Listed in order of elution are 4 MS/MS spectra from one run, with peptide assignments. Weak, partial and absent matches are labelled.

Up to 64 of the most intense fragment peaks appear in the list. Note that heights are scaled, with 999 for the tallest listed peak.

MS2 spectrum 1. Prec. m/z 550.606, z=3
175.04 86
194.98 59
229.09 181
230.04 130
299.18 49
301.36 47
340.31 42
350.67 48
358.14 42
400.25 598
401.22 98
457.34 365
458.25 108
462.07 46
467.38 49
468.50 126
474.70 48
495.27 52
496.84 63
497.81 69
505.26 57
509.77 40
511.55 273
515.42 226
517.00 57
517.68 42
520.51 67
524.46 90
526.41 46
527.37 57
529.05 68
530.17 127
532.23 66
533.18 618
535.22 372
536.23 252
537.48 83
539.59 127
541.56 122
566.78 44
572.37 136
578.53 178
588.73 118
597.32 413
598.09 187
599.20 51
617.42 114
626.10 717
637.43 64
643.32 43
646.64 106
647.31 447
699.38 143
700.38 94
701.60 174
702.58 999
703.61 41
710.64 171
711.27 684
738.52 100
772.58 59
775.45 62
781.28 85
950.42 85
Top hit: TQQHYYEKDPK[Carbamidomethyl]R
ID confidence: likely, 65%
Annotated peaks:
175.04 → y1
229.09 → y3++
358.14 → b3
457.34 → y3
458.25 → y3 M+1
495.27 → b4
496.84 → y7++
539.59 → b8++
572.37 → y4
578.53 → y8++
597.32 → b9++
647.31 → y9++
711.27 → y10++
738.52 → b11++
950.42 → b7

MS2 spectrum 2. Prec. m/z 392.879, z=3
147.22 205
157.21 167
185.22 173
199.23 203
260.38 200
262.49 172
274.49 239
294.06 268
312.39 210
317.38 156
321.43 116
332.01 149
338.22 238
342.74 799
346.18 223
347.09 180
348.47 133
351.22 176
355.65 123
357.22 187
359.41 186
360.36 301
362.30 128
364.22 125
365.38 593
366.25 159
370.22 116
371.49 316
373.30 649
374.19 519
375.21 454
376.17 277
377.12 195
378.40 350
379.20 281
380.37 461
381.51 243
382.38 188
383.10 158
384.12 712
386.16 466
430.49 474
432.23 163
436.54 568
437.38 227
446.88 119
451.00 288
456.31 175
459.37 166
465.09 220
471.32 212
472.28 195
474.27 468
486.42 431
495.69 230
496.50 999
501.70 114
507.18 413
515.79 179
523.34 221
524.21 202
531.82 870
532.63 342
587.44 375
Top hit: [Carbamidomethyl]-KAC[Carbamidomethyl]NC[Carbamidomethyl]LLLK
ID confidence: unlikely, 35%
Competing matches: K[Carbamidomethyl]AC[Carbamidomethyl]NC[Carbamidomethyl]LLLK (unlikely, 30%)
Annotated peaks under the best match:
147.22 → y1
260.38 → y2
346.18 → b5++
373.30 → y3
459.37 → b7++
486.42 → y4
496.50 → y8++
515.79 → b8++

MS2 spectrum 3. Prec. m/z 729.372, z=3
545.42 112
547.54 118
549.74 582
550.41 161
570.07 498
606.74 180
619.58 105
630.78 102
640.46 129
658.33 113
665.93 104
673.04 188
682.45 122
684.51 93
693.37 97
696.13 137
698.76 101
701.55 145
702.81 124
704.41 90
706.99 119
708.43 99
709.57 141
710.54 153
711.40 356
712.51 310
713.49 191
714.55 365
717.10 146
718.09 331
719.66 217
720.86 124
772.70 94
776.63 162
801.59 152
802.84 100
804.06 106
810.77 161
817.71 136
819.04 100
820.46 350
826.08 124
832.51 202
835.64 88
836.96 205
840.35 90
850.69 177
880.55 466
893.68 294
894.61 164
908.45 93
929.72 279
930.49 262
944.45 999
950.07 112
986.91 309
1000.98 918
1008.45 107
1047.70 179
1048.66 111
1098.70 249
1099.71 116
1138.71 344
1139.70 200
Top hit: GKITFSQ[Deamidated]WVPLMDESYRK
ID confidence: likely, 80%
Annotated peaks:
570.07 → y9++
619.58 → y10++
682.45 → y5
817.71 → b14++
820.46 → y13++
944.45 → y15++
1000.98 → y16++
1138.71 → y9
1139.70 → y9 M+1

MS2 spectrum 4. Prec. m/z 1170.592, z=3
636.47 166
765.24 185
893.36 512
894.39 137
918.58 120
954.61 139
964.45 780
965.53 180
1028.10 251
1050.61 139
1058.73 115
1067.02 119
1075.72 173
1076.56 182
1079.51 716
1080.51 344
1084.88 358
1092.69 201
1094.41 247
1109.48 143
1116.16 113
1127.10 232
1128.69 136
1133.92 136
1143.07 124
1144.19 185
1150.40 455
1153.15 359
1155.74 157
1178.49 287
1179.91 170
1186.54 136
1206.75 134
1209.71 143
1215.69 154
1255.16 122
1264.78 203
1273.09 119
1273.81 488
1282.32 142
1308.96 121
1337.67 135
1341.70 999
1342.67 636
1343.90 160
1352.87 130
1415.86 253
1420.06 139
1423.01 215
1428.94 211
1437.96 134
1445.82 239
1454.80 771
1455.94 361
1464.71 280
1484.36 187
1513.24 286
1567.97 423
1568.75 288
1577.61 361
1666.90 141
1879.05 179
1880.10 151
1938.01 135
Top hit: EVKQGEEFEQKIGQPTLLLYVDAGAETMTQR as its M+1 isotope
ID confidence: likely, 70%
Competing matches: EVKQGEEFEQ[Deamidated]KIGQPTLLLYVDAGAETMTQR (unlikely, 10%); EVKQGEEFEQKIGQ[Deamidated]PTLLLYVDAGAETMTQR (unlikely, 5%)
Annotated peaks under the best match:
636.47 → y5
765.24 → y6
893.36 → y8
894.39 → y8 M+1
964.45 → y9
965.53 → y9 M+1
1028.10 → b18++
1075.72 → b19-H2O++
1076.56 → b9
1079.51 → y10
1080.51 → y10 M+1
1084.88 → b19++
1094.41 → y29+++
1144.19 → y21-H2O++
1153.15 → y21++
1178.49 → y11
1186.54 → b10-H2O
1206.75 → b21-H2O++
1215.69 → b21++
1308.96 → b23++
1337.67 → b24++
1341.70 → y12
1342.67 → y12 M+1
1420.06 → y25++
1445.82 → b12
1454.80 → y13
1455.94 → y13 M+1
1484.36 → y26++
1513.24 → y27++
1567.97 → y14
1879.05 → y17
1880.10 → y17 M+1

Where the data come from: The sample comes from Mus musculus. Proteomic study of mouse soleus muscle under altered gravity (spaceflight, hypergravity and hindlimb unloading) to find gravity-responsive proteins linked to muscle and bone loss. Muscles from male C57BL/6J mice were analysed against matched controls, and soluble and insoluble protein fractions appear to have been measured separately. The sample was digested using trypsin. MS2 spectra: CID, acquired on LTQ Orbitrap Elite. Fragments were measured at unit resolution, so match them within 0.5 m/z.